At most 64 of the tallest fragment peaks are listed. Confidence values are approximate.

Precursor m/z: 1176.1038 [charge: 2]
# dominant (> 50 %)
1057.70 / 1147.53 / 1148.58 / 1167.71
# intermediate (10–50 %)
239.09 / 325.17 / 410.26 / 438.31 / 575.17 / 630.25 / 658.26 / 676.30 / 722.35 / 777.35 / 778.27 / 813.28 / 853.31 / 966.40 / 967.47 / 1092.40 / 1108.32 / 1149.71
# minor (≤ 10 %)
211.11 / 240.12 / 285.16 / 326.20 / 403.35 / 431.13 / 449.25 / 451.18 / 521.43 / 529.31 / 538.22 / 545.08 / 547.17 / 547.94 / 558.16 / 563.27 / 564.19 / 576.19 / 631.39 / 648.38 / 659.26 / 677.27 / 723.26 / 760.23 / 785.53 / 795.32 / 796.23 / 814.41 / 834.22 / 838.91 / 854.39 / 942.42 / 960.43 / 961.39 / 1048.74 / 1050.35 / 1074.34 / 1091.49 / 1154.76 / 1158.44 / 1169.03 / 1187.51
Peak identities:
451.18	y3
538.22	y4
777.35	y7
1147.53	y11
838.91	y15++
239.09	b2
449.25	b4
563.27	b5
676.30	b6
813.28	b7
960.43	b8
1091.49	b9
760.23	y7-NH3
431.13	b4-H2O
658.26	b6-H2O
795.32	b7-H2O
796.23	b7-NH3
942.42	b8-H2O
1074.34	b9-NH3
1187.51	b10-NH3
211.11	a2
648.38	a6
785.53	a7
778.27	y7 M+1
814.41	b7 M+1
961.39	b8 M+1
First choice: HTPLNIHFMLPSSVPAASFER (0.99)
Elemental formula: C107H163N29O29S; Calculated monoisotopic mass: 2350.1892 Da; Precursor mass error: +1.6 ppm; Share of listed intensity explained: 36%; Bonds covered: 11 of 20; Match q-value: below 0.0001; Source protein: Adenine deaminase (adeC, P39761); Location: 125-145; Taxon: Bacillus subtilis; Measured neutral mass: 2350.193 Da; Residues whose order the peaks leave open: H1-T2, P3-L4, P11-V14, P15-A17, F19-R21

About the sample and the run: Sample: Bacillus subtilis subsp. subtilis NCIB 3610 = ATCC 6051 = DSM 10. The sample: strain: NCIB 3610; material: pellicle biofilm cells; time: 28 h. Proteolysis: trypsin. Fragmentation technique: HCD. MS2 resolution: low (0.5 m/z tolerance).